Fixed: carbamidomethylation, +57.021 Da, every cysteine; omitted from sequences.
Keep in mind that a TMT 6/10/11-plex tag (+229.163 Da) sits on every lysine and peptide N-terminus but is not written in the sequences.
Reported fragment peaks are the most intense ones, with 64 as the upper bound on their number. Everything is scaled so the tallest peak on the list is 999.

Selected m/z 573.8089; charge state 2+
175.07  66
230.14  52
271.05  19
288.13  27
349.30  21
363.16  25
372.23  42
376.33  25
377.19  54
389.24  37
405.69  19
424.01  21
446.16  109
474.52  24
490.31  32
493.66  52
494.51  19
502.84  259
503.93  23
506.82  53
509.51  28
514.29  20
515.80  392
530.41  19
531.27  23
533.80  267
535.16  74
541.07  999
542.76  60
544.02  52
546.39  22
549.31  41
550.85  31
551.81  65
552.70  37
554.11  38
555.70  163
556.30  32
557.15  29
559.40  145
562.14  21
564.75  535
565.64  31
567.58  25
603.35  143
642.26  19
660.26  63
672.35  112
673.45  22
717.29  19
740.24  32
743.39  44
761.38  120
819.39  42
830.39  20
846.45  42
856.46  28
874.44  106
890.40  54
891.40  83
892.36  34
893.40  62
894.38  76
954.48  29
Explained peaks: 175.07 y1, 288.13 y2, 349.30 a1, 372.23 y3-NH3, 377.19 b1, 389.24 y3, 446.16 b2-H3PO4, 490.31 y4, 559.40 b3-H3PO4, 564.75 p-H2O 2+, 603.35 y5, 660.26 b4-H3PO4, 672.35 y6-H3PO4, 673.45 y6-H3PO4 iso1, 740.24 b4-H2O, 761.38 b5-H3PO4, 874.44 b6-H3PO4, 954.48 b6-H2O
Candidate sequences: {"FS[Phospho]LTTLR": "99%"}
Elemental formula: C46[13C]4H85N11[15N]O16P
Calculated mass: 1145.6049 Da
Error: -1.4 ppm
Neutral mass: 1145.603 Da

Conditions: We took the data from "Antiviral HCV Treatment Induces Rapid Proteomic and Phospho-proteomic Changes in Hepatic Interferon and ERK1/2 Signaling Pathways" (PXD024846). The sample was sourced from Homo sapiens. The sample: material: liver biopsy; clinical group: chronic hepatitis C virus infection; treatment: before and after direct-acting antiviral therapy mixed in TMT plex. MS used: Orbitrap Fusion. Low-resolution MS/MS; allow 0.5 m/z on fragment masses.